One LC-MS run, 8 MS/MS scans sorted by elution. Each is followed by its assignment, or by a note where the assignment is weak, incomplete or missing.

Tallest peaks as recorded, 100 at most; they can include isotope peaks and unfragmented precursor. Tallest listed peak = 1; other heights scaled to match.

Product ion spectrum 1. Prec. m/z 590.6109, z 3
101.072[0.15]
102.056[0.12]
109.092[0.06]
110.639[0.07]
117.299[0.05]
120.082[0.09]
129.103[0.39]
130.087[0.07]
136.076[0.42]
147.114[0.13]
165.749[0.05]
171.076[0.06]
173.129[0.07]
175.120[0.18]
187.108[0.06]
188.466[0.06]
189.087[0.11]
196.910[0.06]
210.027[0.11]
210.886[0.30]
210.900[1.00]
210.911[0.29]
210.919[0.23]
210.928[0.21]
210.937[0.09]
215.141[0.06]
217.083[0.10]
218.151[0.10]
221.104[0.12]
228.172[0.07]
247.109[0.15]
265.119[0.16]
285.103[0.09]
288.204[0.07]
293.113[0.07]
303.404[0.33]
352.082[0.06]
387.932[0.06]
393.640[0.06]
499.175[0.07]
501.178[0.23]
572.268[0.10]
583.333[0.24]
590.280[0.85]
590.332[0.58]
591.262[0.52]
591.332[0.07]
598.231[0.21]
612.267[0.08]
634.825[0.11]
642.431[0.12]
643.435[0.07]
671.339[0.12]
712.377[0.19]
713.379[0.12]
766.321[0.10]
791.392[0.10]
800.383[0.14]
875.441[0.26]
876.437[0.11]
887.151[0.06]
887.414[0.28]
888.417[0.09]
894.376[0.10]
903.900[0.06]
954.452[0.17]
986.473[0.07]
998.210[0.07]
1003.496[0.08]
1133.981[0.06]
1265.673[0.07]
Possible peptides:
1. M(ox)HSEPPAQYESAHLR picked at isotope +1 [confident, 98%]
Matched intensity: 33%
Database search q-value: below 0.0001
Assignments: 101.072 (imm Q) | 102.056 (imm E) | 136.076 (imm Y) | 175.120 (y1) | 221.104 (b2-CH4SO) | 285.103 (b2) | 288.204 (y2) | 501.178 (b4) | 583.333 (y5) | 590.280 (precursor^3) | 598.231 (b5) | 634.825 (y11^2) | 712.377 (y6) | 713.379 (y6 isotope) | 766.321 (b7) | 875.441 (y7) | 876.437 (y7 isotope) | 894.376 (b8) | 986.473 (y8-NH3) | 1003.496 (y8)

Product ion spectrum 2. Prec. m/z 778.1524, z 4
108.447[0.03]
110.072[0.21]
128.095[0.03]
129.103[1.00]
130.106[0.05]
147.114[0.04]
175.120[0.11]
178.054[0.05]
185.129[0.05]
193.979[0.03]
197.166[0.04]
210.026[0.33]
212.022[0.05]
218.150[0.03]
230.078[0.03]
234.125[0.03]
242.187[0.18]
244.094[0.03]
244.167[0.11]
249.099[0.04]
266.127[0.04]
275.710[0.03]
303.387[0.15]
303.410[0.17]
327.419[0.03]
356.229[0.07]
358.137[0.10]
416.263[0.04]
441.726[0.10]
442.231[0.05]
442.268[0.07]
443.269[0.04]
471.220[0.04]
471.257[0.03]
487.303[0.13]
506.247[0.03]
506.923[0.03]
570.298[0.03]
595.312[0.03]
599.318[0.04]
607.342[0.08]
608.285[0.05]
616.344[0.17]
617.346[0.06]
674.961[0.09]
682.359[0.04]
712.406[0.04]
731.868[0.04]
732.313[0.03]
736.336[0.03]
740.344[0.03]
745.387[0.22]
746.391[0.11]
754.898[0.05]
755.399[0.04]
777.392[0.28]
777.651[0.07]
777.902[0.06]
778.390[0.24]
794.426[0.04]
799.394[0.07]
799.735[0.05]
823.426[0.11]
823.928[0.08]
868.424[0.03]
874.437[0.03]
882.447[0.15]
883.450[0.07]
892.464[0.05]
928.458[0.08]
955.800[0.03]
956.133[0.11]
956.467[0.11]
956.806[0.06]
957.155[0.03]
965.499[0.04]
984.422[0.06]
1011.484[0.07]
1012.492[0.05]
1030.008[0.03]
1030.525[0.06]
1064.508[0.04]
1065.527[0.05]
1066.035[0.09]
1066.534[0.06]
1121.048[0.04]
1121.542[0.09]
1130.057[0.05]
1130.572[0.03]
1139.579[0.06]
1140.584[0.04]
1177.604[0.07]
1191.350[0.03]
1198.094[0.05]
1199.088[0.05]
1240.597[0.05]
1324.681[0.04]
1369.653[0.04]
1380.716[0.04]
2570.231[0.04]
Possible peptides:
1. LKNDQIHQAEFHHQQIKEHEEAIQR picked at isotope +3 [confident, 98%]
Matched intensity: 44%
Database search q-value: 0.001
Protein match: ATP synthase F1 subunit epsilon (BcDNA:RE33866, Q0E8X8)
Position in protein: 73-97
Assignments: 110.072 (imm H) | 175.120 (y1) | 242.187 (b2) | 356.229 (b3) | 358.137 (int(NDQ)) | 416.263 (y3) | 441.726 (y7^2) | 442.231 (int(EAIQ)) | 471.220 (int(NDQI)) | 471.257 (b4) | 487.303 (y4) | 506.247 (y8^2) | 570.298 (y9^2) | 599.318 (b5) | 616.344 (y5) | 617.346 (y5 isotope) | 682.359 (y11-NH3^2) | 712.406 (b6) | 745.387 (y6) | 746.391 (y6 isotope) | 754.898 (y12^2) | 755.399 (y12^2 isotope) | 823.426 (y13^2) | 823.928 (y13^2 isotope) | 882.447 (y7) | 883.450 (y7 isotope) | 955.800 (y23^3) | 956.133 (y23^3 isotope) | 956.467 (y23^3 2nd isotope) | 956.806 (y23^3 3rd isotope) | 965.499 (y15^2) | 1011.484 (y8) | 1012.492 (y8 isotope) | 1030.008 (y16^2) | 1065.527 (y17^2) | 1066.035 (y17^2 isotope) | 1066.534 (y17^2 2nd isotope) | 1121.048 (y18-NH3^2) | 1121.542 (y18-NH3^2 isotope) | 1139.579 (y9) | 1140.584 (y9 isotope) | 1177.604 (b10) | 1198.094 (y19^2) | 1324.681 (b11) | 1380.716 (y11)

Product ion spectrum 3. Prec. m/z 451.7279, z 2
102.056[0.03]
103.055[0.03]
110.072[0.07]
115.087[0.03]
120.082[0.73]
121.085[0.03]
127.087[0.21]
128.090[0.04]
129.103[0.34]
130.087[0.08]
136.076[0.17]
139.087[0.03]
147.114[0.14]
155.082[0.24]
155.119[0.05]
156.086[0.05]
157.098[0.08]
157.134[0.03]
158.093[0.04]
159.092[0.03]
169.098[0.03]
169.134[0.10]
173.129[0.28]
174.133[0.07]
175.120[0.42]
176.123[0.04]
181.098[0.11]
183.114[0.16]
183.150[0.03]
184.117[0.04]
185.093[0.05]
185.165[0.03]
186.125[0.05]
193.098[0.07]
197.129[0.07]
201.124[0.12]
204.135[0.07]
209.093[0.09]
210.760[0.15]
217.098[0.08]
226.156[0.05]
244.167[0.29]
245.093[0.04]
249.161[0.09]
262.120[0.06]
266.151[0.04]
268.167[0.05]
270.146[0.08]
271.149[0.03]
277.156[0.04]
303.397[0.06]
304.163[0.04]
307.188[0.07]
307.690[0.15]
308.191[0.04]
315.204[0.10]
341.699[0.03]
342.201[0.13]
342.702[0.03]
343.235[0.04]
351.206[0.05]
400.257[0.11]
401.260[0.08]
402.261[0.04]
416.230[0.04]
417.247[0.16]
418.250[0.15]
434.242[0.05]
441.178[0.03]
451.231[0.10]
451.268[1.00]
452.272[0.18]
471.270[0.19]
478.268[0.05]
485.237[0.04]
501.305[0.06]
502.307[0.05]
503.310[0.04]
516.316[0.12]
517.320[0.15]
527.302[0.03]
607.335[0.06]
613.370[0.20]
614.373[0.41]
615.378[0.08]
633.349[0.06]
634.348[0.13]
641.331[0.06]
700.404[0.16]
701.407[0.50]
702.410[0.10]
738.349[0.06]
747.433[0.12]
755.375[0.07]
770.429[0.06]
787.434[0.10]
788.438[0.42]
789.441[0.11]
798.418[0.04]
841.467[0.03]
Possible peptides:
1. FNYYAPK [confident, 98%]
Matched intensity: 20%
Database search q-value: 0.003
Protein match: RH19679p (COX7B, Q9VVG5)
Position in protein: 81-87
Assignments: 120.082 (imm F) | 121.085 (imm F isotope) | 129.103 (y1-H2O) | 130.087 (y1-NH3) | 136.076 (imm Y) | 147.114 (y1) | 226.156 (y2-H2O) | 244.167 (y2) | 245.093 (b2-NH3) | 262.120 (b2) | 315.204 (y3) | 478.268 (y4) | 641.331 (y5) | 738.349 (y6-NH3) | 755.375 (y6)

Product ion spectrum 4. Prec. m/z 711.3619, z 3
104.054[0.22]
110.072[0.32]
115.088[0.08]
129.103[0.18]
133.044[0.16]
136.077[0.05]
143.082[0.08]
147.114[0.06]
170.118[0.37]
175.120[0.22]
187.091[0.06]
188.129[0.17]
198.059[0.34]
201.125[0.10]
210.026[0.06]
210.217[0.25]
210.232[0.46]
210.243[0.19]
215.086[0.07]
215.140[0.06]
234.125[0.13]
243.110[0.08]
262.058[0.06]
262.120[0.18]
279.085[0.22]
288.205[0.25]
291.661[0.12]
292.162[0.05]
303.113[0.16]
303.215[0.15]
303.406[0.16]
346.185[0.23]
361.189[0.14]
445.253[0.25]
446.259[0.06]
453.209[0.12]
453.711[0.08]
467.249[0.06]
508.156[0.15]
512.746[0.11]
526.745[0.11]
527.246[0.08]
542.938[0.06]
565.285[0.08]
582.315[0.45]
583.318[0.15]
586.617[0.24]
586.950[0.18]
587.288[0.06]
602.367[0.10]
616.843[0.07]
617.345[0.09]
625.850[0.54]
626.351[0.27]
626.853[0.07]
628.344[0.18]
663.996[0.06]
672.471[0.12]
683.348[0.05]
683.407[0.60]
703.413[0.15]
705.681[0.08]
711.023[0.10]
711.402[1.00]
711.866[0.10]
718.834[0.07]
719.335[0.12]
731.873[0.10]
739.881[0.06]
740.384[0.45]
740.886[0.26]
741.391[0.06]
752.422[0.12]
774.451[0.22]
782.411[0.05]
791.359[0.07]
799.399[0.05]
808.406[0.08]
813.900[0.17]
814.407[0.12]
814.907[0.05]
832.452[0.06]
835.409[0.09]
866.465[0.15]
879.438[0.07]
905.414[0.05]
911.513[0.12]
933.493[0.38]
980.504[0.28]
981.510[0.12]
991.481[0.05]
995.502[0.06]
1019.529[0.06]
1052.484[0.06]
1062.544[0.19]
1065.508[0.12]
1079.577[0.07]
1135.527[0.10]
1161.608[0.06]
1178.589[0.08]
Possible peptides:
1. AAC(cam)LTHHNFVNNGIHVGNR picked at isotope +1 [fairly confident, 90%]
Matched intensity: 28%
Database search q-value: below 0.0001
Protein match: Medium-chain acyl-CoA ligase ACSF2, mitochondrial (Acsf2, Q9VMR6)
Position in protein: 247-265
Assignments: 110.072 (imm H) | 115.088 (a2) | 133.044 (imm C(cam)) | 143.082 (b2) | 175.120 (y1) | 291.661 (y5^2) | 292.162 (y5^2 isotope) | 303.113 (b3) | 346.185 (y3) | 361.189 (int(NFV)) | 445.253 (y4) | 446.259 (y4 isotope) | 453.209 (b8^2) | 453.711 (b8^2 isotope) | 526.745 (b9^2) | 527.246 (b9^2 isotope) | 565.285 (y5-NH3) | 582.315 (y5) | 583.318 (y5 isotope) | 711.023 (precursor^3) | 718.834 (b13^2) | 719.335 (b13^2 isotope) | 752.422 (y7) | 791.359 (b7) | 799.399 (y14-NH3^2) | 866.465 (y8) | 905.414 (b8) | 980.504 (y9) | 981.510 (y9 isotope) | 1052.484 (b9) | 1062.544 (y10-NH3) | 1079.577 (y10)

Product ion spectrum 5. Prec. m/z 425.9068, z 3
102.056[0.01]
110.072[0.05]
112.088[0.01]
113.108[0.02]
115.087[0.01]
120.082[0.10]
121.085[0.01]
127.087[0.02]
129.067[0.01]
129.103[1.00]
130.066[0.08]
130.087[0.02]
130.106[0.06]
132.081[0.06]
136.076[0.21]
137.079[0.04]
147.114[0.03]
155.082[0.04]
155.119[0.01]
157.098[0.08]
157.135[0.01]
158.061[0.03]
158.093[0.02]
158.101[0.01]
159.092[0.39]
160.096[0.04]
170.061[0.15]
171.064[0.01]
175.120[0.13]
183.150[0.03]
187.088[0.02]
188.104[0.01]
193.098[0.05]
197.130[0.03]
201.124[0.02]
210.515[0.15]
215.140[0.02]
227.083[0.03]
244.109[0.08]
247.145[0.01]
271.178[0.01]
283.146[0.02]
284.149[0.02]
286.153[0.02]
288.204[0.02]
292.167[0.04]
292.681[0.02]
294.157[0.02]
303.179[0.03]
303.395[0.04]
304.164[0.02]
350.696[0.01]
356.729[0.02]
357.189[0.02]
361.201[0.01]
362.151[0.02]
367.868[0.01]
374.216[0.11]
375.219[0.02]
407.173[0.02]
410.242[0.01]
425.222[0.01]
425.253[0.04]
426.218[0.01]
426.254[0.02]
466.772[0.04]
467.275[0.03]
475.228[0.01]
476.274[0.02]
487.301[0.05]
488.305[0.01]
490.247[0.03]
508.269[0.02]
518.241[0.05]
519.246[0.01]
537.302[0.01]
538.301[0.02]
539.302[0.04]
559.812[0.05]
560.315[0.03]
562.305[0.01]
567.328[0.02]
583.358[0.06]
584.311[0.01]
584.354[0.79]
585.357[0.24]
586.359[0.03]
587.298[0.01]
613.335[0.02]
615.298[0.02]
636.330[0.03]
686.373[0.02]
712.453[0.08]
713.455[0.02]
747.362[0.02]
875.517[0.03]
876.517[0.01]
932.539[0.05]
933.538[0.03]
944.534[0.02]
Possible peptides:
1. GVWGYKPIAQR picked at isotope +1 [confident, 99%]
Matched intensity: 69%
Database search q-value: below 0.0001
Protein match: Probable 2-oxoadipate dehydrogenase complex component E1 homolog (Oadh, Q9VA02)
Position in protein: 28-38
Assignments: 112.088 (imm R-NH3) | 129.103 (a2) | 130.106 (a2 isotope) | 136.076 (imm Y) | 137.079 (imm Y isotope) | 157.098 (b2) | 158.093 (y1-NH3) | 159.092 (imm W) | 160.096 (imm W isotope) | 175.120 (y1) | 244.109 (int(WG)) | 286.153 (y2-NH3) | 292.167 (int(YK)) | 292.681 (y5^2) | 303.179 (y2) | 356.729 (y6^2) | 357.189 (y3-NH3) | 374.216 (y3) | 375.219 (y3 isotope) | 407.173 (int(WGY)) | 410.242 (int(PIAQ)) | 466.772 (y8^2) | 467.275 (y8^2 isotope) | 487.301 (y4) | 488.305 (y4 isotope) | 559.812 (y9^2) | 560.315 (y9^2 isotope) | 567.328 (y5-NH3) | 584.354 (y5) | 585.357 (y5 isotope) | 586.359 (y5 2nd isotope) | 712.453 (y6) | 713.455 (y6 isotope) | 875.517 (y7) | 876.517 (y7 isotope) | 932.539 (y8) | 933.538 (y8 isotope)

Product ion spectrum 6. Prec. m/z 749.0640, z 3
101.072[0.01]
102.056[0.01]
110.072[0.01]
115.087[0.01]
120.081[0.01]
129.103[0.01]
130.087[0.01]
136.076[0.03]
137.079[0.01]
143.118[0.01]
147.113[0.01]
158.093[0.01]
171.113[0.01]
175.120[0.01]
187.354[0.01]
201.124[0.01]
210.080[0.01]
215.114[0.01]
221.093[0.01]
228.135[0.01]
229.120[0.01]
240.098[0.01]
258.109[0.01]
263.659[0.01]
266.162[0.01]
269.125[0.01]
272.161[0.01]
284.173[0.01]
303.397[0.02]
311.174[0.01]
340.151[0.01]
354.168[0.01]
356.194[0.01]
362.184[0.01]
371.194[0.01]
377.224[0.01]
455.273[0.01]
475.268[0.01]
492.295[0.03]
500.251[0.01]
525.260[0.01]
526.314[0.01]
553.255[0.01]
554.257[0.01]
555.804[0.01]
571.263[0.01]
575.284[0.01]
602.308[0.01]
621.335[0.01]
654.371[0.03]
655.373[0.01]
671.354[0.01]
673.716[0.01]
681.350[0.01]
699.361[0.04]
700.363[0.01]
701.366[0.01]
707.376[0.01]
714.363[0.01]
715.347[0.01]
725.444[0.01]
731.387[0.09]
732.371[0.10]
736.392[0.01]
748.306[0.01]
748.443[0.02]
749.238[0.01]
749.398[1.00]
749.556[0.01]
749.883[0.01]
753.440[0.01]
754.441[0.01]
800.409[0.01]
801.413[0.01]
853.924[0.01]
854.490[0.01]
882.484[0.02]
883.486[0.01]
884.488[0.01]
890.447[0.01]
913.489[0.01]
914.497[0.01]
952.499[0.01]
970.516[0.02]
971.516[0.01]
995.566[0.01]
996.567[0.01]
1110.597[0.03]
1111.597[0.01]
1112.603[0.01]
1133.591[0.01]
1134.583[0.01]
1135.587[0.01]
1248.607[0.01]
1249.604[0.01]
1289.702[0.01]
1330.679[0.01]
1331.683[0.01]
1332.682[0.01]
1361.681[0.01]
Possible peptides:
1. RLNAAQVELDYGLTPGNFHK picked at isotope +2 [confident, 99%]
Matched intensity: 22%
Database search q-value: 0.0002
Protein match: Guanylate kinase (oya, Q9VTB3)
Position in protein: 179-198
Assignments: 101.072 (imm Q) | 102.056 (imm E) | 110.072 (imm H) | 120.081 (imm F) | 129.103 (y1-H2O) | 130.087 (y1-NH3) | 136.076 (imm Y) | 137.079 (imm Y isotope) | 147.113 (y1) | 263.659 (b5^2) | 266.162 (y2-H2O) | 269.125 (int(PGN)) | 272.161 (int(GLT)) | 284.173 (y2) | 377.224 (b7^2) | 455.273 (b4) | 526.314 (b5) | 553.255 (int(PGNFH)) | 554.257 (int(PGNFH) isotope) | 555.804 (b10^2) | 602.308 (y5) | 654.371 (b6) | 655.373 (b6 isotope) | 681.350 (y12^2) | 699.361 (y6) | 700.363 (y6 isotope) | 701.366 (y6 2nd isotope) | 725.444 (a7) | 753.440 (b7) | 754.441 (b7 isotope) | 800.409 (y7) | 801.413 (y7 isotope) | 854.490 (a8) | 882.484 (b8) | 883.486 (b8 isotope) | 884.488 (b8 2nd isotope) | 913.489 (y8) | 914.497 (y8 isotope) | 952.499 (y9-H2O) | 970.516 (y9) | 971.516 (y9 isotope) | 995.566 (b9) | 996.567 (b9 isotope) | 1110.597 (b10) | 1111.597 (b10 isotope) | 1112.603 (b10 2nd isotope) | 1248.607 (y11) | 1249.604 (y11 isotope) | 1330.679 (b12) | 1331.683 (b12 isotope) | 1332.682 (b12 2nd isotope) | 1361.681 (y12)

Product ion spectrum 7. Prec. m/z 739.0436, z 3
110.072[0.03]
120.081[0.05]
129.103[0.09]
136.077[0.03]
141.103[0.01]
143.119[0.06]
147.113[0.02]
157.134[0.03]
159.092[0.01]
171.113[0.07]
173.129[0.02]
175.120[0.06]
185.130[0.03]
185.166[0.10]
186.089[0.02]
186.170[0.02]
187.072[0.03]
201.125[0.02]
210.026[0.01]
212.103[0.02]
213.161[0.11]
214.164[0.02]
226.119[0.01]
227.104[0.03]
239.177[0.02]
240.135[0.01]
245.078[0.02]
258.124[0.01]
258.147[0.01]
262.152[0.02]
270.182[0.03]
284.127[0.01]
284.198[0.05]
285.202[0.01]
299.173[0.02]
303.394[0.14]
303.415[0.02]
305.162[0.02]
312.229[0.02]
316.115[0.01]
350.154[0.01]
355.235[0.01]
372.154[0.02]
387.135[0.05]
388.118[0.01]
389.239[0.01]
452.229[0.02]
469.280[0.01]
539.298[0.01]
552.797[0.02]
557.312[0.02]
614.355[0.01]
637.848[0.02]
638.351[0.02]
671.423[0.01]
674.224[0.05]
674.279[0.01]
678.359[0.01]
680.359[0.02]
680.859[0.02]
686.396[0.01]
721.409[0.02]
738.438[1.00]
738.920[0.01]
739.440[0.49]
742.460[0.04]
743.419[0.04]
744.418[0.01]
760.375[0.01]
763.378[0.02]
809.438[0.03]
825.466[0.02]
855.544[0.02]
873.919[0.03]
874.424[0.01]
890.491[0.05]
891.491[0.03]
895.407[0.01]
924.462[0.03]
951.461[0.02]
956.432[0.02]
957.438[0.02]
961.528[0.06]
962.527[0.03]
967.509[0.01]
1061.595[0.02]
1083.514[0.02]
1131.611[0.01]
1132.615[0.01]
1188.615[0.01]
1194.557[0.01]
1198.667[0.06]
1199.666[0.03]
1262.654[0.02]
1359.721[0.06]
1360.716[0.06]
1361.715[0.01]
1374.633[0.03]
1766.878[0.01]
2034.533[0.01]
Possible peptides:
1. AVLANPEC(cam)PPQIDWANYKK picked at isotope +1 [confident, 99%]
Matched intensity: 15%
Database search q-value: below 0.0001
Protein match: ATP synthase subunit d, mitochondrial (ATPsynD, Q24251)
Position in protein: 41-59
Assignments: 129.103 (y1-H2O) | 136.077 (imm Y) | 143.119 (a2) | 147.113 (y1) | 159.092 (imm W) | 171.113 (b2) | 284.198 (b3) | 285.202 (b3 isotope) | 355.235 (b4) | 469.280 (b5) | 680.359 (y11^2) | 680.859 (y11^2 isotope) | 760.375 (y12^2) | 809.438 (y6) | 924.462 (y7) | 1262.654 (y10) | 1359.721 (y11) | 1360.716 (y11 isotope) | 1361.715 (y11 2nd isotope)

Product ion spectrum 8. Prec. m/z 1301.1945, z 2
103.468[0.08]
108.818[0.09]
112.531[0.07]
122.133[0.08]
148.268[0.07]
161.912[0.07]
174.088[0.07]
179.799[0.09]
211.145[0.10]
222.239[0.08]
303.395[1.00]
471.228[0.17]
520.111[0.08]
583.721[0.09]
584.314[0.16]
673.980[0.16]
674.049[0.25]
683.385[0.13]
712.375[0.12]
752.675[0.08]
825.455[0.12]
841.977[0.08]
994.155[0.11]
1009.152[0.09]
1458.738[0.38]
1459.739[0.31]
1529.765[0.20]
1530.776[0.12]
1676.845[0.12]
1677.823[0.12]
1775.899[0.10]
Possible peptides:
1. AGLPLMELVFAPDLETGEEAASLVK picked at isotope +1 [tentative, 60%]
Assignments: 471.228 (int(PLME)) | 584.314 (int(PLMEL)) | 683.385 (int(PLMELV)) | 712.375 (b7) | 825.455 (b8) | 1458.738 (y14) | 1459.739 (y14 isotope) | 1529.765 (y15) | 1530.776 (y15 isotope) | 1676.845 (y16) | 1775.899 (y17)

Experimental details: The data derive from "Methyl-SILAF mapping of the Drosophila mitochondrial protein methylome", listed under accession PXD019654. Sample organism: Drosophila melanogaster. Enzymatic digestion was performed using trypsin. Fragmentation by HCD.